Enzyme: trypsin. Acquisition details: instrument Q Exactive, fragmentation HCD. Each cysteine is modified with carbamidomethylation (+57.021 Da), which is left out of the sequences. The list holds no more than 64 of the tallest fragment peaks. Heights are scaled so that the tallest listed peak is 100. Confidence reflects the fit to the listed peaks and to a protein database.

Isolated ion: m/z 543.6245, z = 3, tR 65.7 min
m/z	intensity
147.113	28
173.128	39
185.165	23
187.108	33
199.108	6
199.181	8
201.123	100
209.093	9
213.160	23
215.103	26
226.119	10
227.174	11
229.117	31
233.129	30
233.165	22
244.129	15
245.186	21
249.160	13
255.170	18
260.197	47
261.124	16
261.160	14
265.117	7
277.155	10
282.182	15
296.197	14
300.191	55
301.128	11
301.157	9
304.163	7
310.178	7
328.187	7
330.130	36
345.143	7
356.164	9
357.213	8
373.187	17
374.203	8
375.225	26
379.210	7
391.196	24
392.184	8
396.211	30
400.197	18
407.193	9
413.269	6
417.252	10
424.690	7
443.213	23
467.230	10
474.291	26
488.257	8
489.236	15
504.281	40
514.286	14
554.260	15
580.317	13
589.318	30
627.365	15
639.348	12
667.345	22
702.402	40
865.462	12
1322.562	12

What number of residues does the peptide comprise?
The peptide is 13 residues long.

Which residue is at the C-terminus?
K, lysine.

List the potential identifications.
DKFIYPYLDVDLK, almost certain, 99%

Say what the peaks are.
ion	m/z
y1+	147.11
b2-H2O+	226.12
b2+	244.13
y2+	260.20
int. LDV	328.19
int. DVD	330.13
y3-H2O+	357.21
b3-H2O+	373.19
y3+	375.23
b3+	391.20
int. LDVD	443.21
y4+	474.29
int. PYLD	489.24
b4+	504.28
y5+	589.32
a5+	639.35
b5+	667.35
y6+	702.40
y7+	865.46

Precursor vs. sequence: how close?
The deviation from the calculated m/z of 543.6239 is +1.2 ppm.

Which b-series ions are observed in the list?
b2, b3, b4 and b5.

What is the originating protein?
Isocitrate dehydrogenase [NADP] (MMYC01_201908, A0A175WCF3), residues 87 to 99.